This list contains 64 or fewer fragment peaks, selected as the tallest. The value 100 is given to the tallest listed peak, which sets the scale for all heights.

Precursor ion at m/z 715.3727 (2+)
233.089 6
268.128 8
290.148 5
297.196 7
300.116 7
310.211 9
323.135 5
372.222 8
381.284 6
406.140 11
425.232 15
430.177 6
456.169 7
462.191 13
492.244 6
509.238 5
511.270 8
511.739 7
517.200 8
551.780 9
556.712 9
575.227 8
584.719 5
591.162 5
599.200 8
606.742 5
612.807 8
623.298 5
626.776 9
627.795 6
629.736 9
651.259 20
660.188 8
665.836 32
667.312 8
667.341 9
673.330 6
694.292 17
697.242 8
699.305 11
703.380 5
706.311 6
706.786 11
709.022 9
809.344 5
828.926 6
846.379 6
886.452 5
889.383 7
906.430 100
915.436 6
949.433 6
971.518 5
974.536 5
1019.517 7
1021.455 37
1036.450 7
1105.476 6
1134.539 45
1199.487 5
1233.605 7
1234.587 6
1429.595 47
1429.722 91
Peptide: VPVLDPSFIGDDR
Certainty: confident, 99%
PTMs: none
Molecular formula: C64H100N16O21
Theoretical neutral mass: 1428.7249 Da
Precursor mass error: +4.2 ppm
Bonds covered: 7 of 12
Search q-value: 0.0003
Neutral mass: 1428.731 Da
Residues whose order the peaks leave open: P6-I9, G10-D11, D12-R13
Labelled peaks:
  906.430 y(8)
  1429.722 prec
  1134.539 y(10)
  1021.455 y(9)
  665.836 y(12)(2+)
  462.191 y(4)
  310.211 internal PVL
  1233.605 y(11)
  300.116 internal DPS
  290.148 y(2)

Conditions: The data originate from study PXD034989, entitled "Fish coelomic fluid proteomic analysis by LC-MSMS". Whole fluids stacked on NuPAGE gel and in-gel trypsin digested; HPLC fractions digested in solution. nanoLC on Aurora C18 column with 120 min (fluids) or 40 min (fractions) gradient, timsTOF Pro PASEF DDA. The sample was digested using trypsin. Instrument | timsTOF Pro.